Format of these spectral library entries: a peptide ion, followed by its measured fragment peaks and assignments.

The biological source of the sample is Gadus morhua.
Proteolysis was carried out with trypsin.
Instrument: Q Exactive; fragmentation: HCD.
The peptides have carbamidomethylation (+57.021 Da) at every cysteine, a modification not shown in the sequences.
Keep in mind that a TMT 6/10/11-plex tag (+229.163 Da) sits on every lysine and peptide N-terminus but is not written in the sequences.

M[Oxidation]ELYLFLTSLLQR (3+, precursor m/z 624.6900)
120.081 59 imm. F, 125.241 10, 125.300 7, 133.061 16, 136.076 32 imm. Y,
159.092 80, 175.119 15 y1, 184.073 8, 202.082 9, 230.077 10,
230.170 33 whole tag, 233.165 10, 247.104 12, 248.181 27, 301.151 11,
303.177 7 y2, 329.238 11, 376.276 18, 416.261 10 y3, 503.303 30,
506.248 22 b2, 529.345 10 y4, 555.334 11 b3-CH4SO, 562.355 17, 616.378 30 y5,
619.332 31 b3, 638.371 15, 657.414 10, 666.366 43, 717.426 49 y6,
718.397 22 b4-CH4SO, 770.497 8, 779.451 15, 782.396 58 b4, 830.510 24 y7,
831.476 15 b5-CH4SO, 894.477 100, 977.579 14 y8, 1042.548 10 b6, 1080.557 15
Confidence in the match: 99%